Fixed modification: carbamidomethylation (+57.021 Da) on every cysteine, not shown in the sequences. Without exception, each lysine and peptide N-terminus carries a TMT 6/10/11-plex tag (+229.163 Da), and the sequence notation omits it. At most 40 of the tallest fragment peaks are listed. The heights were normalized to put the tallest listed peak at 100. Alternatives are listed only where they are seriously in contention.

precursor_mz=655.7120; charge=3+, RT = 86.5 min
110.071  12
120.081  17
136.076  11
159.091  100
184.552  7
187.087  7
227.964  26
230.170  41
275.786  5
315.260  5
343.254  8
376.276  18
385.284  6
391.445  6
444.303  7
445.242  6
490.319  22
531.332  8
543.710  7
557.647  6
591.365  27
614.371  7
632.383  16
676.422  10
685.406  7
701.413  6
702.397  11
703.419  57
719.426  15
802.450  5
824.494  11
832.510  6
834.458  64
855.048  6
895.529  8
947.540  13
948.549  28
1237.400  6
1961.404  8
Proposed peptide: LTSTAMLWLQTNK - firm
PTMs: only the fixed ones; Calculated mass: 1964.1171 Da; Precursor error: -1.5 ppm; Explained intensity: 69%; Bond coverage: 12 of 12; Source protein: F-actin-capping protein subunit beta (cpb, P48603); Location: 169-181; Taxon: Drosophila melanogaster; Precursor neutral mass: 1964.114 Da
Peak labels: Imm-W at 159.091, cleaved tag at 230.170, a1 at 315.260, b1 at 343.254, y1 at 376.276, b2 at 444.303, y2 at 490.319, b3 at 531.332, y3 at 591.365, b4-H2O at 614.371, b4 at 632.383, b5-H2O at 685.406, y4-H2O at 701.413, y4-NH3 at 702.397, b5 at 703.419, y4 at 719.426, y5 at 832.510, b6 at 834.458, b7 at 947.540

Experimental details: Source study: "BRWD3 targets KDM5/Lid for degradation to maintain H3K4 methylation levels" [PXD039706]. The sample originates from Drosophila melanogaster. Conditions of this sample: material: embryos; time: 18-24 h after egg laying; extract: anti-HA immunoprecipitation; mixed conditions: BRWD3-HA IP and Oregon-R control IP, 3 replicates each. Proteolytic enzyme: trypsin. Data were collected with HCD fragmentation on Orbitrap Fusion.